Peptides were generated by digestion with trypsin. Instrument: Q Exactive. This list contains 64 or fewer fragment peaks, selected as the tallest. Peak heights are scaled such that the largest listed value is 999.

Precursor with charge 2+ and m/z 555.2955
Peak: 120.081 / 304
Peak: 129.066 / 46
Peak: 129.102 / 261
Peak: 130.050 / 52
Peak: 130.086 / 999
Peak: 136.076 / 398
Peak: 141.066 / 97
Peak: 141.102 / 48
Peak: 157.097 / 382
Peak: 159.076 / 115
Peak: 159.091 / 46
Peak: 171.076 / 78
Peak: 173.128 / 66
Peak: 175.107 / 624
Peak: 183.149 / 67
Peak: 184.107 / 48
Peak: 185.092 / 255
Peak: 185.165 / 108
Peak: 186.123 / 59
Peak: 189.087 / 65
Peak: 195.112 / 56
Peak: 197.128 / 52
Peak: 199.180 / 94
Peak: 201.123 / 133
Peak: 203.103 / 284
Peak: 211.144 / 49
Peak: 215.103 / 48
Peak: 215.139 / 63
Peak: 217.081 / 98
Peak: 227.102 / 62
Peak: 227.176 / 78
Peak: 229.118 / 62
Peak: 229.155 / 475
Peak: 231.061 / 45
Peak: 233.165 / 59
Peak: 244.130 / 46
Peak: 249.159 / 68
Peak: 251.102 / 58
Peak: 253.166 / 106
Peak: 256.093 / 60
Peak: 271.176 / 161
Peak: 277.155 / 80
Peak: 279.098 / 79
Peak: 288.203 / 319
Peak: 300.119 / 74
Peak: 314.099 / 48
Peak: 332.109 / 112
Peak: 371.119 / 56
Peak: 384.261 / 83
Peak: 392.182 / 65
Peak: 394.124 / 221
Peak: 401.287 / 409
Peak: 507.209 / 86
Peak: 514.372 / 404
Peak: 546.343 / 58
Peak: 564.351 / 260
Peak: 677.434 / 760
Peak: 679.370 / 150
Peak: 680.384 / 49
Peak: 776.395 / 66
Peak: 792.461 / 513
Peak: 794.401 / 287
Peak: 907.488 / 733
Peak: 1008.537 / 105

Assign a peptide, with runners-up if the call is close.
#1 TTDDYLLRL - confident

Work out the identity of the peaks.
288.203 -> y2, 401.287 -> y3, 514.372 -> y4, 677.434 -> y5, 792.461 -> y6, 907.488 -> y7, 1008.537 -> y8, 203.103 -> b2, 271.176 -> y2-NH3, 384.261 -> y3-NH3, 185.092 -> b2-H2O, 300.119 -> b3-H2O, 175.107 -> a2, 189.087 -> internal TD-CO, 199.180 -> internal LL-CO, 217.081 -> internal TD, 227.176 -> internal LL, 231.061 -> internal DD, 249.159 -> internal YL-CO, 251.102 -> internal DY-CO, 277.155 -> internal YL, 279.098 -> internal DY, 314.099 -> internal TDD-H2O, 332.109 -> internal TDD, 392.182 -> internal DYL, 394.124 -> internal DDY, 507.209 -> internal DDYL, 546.343 -> internal YLLR, 136.076 -> Y immonium

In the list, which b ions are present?
b2.